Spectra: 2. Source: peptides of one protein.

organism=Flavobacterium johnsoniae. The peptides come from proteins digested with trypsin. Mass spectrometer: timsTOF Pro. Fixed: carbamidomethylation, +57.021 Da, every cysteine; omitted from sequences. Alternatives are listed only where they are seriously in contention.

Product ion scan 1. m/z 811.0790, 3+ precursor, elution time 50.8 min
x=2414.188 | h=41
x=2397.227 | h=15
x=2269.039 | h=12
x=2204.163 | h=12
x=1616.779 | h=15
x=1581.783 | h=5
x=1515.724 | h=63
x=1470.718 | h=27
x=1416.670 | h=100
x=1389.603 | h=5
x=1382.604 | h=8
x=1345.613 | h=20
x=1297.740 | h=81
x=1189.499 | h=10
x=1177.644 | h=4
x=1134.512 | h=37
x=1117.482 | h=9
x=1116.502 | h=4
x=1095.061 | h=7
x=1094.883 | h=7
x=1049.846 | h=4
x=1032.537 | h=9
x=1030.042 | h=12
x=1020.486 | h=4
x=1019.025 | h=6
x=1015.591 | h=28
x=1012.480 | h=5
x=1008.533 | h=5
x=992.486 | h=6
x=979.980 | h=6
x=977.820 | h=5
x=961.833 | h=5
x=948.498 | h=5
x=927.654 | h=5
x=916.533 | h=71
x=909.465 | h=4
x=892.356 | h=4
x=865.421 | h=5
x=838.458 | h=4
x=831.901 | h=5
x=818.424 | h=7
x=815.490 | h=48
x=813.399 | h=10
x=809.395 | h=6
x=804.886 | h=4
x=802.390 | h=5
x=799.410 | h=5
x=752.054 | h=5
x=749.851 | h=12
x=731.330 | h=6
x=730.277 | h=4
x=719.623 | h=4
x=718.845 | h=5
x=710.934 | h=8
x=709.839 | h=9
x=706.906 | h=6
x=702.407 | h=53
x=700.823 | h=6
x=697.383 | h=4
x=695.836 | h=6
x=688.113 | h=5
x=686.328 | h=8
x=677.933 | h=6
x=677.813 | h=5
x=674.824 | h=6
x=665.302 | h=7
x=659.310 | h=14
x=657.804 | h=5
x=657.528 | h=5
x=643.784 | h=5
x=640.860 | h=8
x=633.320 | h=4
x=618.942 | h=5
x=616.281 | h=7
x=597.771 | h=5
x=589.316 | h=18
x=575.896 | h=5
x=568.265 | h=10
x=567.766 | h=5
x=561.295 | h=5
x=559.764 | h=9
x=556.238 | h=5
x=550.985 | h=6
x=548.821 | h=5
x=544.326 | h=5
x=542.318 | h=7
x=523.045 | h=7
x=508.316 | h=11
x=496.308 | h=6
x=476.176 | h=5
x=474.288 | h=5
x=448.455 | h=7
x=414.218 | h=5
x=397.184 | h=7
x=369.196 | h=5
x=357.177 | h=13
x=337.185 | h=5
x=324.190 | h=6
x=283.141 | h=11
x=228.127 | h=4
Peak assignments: int. PNA 283.14, b3 357.18, int. NPNA 397.18, y4 474.29, b9 2+ 567.77, y5 589.32, b10 2+ 616.28, b5 633.32, y12-NH3 2+ 640.86, y13-H2O 2+ 697.38, y6 702.41, b13-NH3 2+ 749.85, y7 815.49, b15 2+ 865.42, y8 916.53, a8 992.49, y9 1015.59, b8 1020.49, b9-H2O 1116.50, b9-NH3 1117.48, b9 1134.51, y12 1297.74, b11 1345.61, b12 1416.67, b13 1515.72, b14 1616.78, y19 2204.16
Possible identities:
1. NLELYHSYNPNAVTLLDVIDK 90%

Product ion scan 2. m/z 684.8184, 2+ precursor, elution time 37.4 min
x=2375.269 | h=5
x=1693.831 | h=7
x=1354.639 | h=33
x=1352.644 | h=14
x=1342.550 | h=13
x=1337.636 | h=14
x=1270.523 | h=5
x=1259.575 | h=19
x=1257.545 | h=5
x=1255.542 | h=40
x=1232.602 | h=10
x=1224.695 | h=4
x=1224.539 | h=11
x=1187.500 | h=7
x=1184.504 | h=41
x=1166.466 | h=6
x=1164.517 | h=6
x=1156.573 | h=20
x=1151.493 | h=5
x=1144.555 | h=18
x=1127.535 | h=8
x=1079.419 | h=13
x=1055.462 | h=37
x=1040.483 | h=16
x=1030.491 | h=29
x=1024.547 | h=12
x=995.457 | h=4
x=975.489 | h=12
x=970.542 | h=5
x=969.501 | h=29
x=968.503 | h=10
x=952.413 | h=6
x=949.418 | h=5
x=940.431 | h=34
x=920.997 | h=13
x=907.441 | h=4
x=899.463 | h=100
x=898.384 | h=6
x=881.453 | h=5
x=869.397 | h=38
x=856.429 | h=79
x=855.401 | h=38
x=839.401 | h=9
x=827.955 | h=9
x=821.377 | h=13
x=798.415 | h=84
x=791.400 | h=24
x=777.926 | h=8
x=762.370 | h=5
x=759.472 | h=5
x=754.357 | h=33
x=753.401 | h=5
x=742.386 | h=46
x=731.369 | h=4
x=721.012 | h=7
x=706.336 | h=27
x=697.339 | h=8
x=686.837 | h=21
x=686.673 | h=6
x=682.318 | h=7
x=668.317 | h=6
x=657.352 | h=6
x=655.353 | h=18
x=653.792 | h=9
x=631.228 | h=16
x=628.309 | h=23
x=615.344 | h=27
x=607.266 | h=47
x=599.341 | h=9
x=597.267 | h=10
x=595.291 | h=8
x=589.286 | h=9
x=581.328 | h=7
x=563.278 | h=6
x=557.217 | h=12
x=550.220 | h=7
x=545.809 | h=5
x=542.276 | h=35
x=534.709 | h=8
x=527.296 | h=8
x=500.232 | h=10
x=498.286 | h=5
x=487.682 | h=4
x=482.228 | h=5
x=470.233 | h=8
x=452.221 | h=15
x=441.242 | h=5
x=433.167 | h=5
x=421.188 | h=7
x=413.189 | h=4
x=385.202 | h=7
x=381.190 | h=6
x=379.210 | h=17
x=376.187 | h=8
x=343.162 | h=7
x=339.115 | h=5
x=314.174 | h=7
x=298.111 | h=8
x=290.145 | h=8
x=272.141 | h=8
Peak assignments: y2 290.15, b3 314.17, y3 421.19, b5-H2O 482.23, b5 500.23, y4 607.27, y5 706.34, b7 762.37, y6 869.40, y7 940.43, y8 1055.46, y9 1184.50, y10 1255.54
Possible identities:
1. IAEDAYVWMDR 99%

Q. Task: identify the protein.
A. DNA mismatch repair protein MutS (mutS, A5FJ63).

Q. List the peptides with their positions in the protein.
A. IAEDAYVWMDR (262-272), NLELYHSYNPNAVTLLDVIDK (277-297).

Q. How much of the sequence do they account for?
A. 4% (32 of 868 residues).